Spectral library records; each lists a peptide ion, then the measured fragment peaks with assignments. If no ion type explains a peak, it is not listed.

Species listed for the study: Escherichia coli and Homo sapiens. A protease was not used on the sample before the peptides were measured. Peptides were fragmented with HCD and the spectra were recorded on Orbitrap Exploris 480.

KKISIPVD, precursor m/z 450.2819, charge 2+
134.045	31	y1
215.104	14	y2-H2O
233.113	25	y2
257.197	18	b2
325.224	50	b6-H2O++
330.166	95	y3
334.229	100	b6++
383.765	18	b7++
457.316	13	b4
542.402	17	a5
552.388	15	b5-H2O
570.398	99	b5
667.451	12	b6
Chance of being right: 99%

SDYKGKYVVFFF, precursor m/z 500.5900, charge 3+
120.081	100	F immonium
136.076	12	Y immonium
166.086	42	y1
171.149	2	internal-VV-CO
175.071	3	a2
199.144	1	internal-VV
203.066	6	b2
219.149	5	internal-VF-CO
235.143	2	internal-YV-CO
247.143	2	internal-VF
263.139	2	internal-YV
292.166	2	internal-YK
295.143	1	y2-H2O
313.154	4	y2
366.129	1	b3
471.243	1	b8++
520.772	1	b9++
679.339	2	b6
814.412	1	a7
824.393	2	b7-H2O
842.402	3	b7
913.480	2	a8
941.472	4	b8
1040.538	2	b9
Chance of being right: 99%

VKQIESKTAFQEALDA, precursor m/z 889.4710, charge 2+
120.081	21	F immonium
201.087	18	internal-EA
205.081	44	y2
228.171	100	b2
229.119	26	internal-LD
258.107	20	internal-QE
276.134	26	internal-FQ
318.165	19	y3
329.145	20	internal-QEA
338.220	14	b3-H2O
356.229	89	b3
371.194	13	y4-H2O
405.179	13	internal-FQE
469.312	27	b4
476.212	18	internal-AFQE
598.355	51	b5
630.853	20	b11++
685.386	20	b6
686.373	16	b12-H2O++
686.863	15	b12-NH3++
695.371	57	b12++
721.884	19	b13-H2O++
722.377	33	b13-NH3++
730.891	96	b13++
787.435	33	b14++
813.481	29	b7
844.944	55	b15++
914.526	24	b8
967.556	13	b9-H2O
985.566	39	b9
1132.636	53	b10
1180.584	34	y11
1260.692	41	b11
1389.745	30	b12
1422.708	34	y13
1460.779	27	b13
1533.754	19	y14-NH3
1550.774	24	y14
Chance of being right: 99%